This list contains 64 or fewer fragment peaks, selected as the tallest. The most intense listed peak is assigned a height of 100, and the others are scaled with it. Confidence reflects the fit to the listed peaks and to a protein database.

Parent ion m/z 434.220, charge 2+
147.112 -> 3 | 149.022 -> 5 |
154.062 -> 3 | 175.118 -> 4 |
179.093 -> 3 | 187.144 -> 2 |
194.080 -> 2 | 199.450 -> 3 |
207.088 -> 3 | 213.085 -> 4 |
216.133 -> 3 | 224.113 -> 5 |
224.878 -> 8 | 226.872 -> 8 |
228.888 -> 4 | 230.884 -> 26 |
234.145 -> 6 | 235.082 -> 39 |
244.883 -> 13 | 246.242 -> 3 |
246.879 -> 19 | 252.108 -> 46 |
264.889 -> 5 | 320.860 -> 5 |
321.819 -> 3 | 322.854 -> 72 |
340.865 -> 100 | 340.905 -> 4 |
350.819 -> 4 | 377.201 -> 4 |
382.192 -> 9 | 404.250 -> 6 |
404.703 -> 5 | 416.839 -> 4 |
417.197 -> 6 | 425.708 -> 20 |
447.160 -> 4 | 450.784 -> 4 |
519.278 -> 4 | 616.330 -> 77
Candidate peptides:
* NHPDVASK (confident, 99%)
PTMs: none; Explained intensity: 40%; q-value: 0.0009; From protein: Gametocyte-specific factor 1 (GTSF1, Q8WW33); Residues: 40-47; Neutral mass: 866.425 Da; Stretches of unproven order: V5-A6
Matched peaks: 147.112 -> y1, 216.133 -> y2-H2O, 224.113 -> a2, 234.145 -> y2, 235.082 -> b2-NH3, 252.108 -> b2, 377.201 -> y7^2, 404.250 -> y4, 425.708 -> precursor-NH3^2, 447.160 -> b4-NH3, 519.278 -> y5, 616.330 -> y6

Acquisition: The analysed material came from Homo sapiens. Sample details: strain: HCT116; material: cells; treatment: doxorubicin and biotin; dose: doxorubicin 1 µM; biotin 50 µM; time: 24 h; medium: McCoy's 5A with dialyzed FBS; extract: streptavidin enrichment of biotinylated proteins. Digest: trypsin. Note that the instrument was Q Exactive. Multiply charged fragments may be listed at their singly charged m/z, since the data were charge-deconvoluted.